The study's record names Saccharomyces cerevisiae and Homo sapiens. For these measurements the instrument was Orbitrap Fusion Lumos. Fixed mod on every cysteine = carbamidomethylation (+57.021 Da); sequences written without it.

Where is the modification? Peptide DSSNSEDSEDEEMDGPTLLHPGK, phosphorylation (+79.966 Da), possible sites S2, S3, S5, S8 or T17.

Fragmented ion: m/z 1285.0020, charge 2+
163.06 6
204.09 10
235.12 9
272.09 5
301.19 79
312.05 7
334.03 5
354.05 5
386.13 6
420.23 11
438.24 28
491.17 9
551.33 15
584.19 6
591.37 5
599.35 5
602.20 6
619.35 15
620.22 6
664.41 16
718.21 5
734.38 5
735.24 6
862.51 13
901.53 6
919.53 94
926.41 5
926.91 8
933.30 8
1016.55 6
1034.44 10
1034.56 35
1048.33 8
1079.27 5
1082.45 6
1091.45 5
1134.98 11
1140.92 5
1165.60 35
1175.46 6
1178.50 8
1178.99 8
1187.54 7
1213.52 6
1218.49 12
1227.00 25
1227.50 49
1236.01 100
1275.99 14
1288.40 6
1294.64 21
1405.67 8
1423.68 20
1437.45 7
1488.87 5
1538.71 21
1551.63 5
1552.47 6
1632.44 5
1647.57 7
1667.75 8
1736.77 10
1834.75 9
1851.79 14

b5 at 491.17, b7 at 735.24 and y16 at 1834.75 can be explained by S8 but not by S5. The modification must be on S8, not on S3, to fit b5 at 491.17, b7 at 735.24 and y16 at 1834.75. The modification must be on S8, not on S2, to fit b5 at 491.17, b7 at 735.24 and y16 at 1834.75. The modification sits at S8, so the peptide is DSSNSEDS(ph)EDEEMDGPTLLHPGK.

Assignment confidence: almost certain
Peak annotations: int. HP at 235.12, b3-H2O at 272.09, y3 at 301.19, b4-H2O at 386.13, y4-H2O at 420.23, y4 at 438.24, b5 at 491.17, y5 at 551.33, b6-H2O at 602.20, b6 at 620.22, y6 at 664.41, b7-NH3 at 718.21, b7 at 735.24, y8 at 862.51, y9-H2O at 901.53, y9 at 919.53, y17-H3PO4²⁺ at 926.41, y17-H3PO4²⁺ M+1 at 926.91, b9-H3PO4 at 933.30, y10-H2O at 1016.55, y19-H3PO4²⁺ at 1034.44, y10 at 1034.56, b10-H3PO4 at 1048.33, y21-H3PO4²⁺ at 1134.98, y11 at 1165.60, y21-NH3²⁺ at 1175.46, y22-H3PO4²⁺ at 1178.50, y22-H3PO4²⁺ M+1 at 1178.99, precursor-H3PO4²⁺ at 1236.01, precursor-H2O²⁺ at 1275.99, y12 at 1294.64, y13-H2O at 1405.67, y13 at 1423.68, b13-H3PO4 at 1437.45, y14 at 1538.71, b14-H3PO4 at 1552.47, b14-H2O at 1632.44, y15 at 1667.75, y16-H3PO4 at 1736.77, y16 at 1834.75, y17-H3PO4 at 1851.79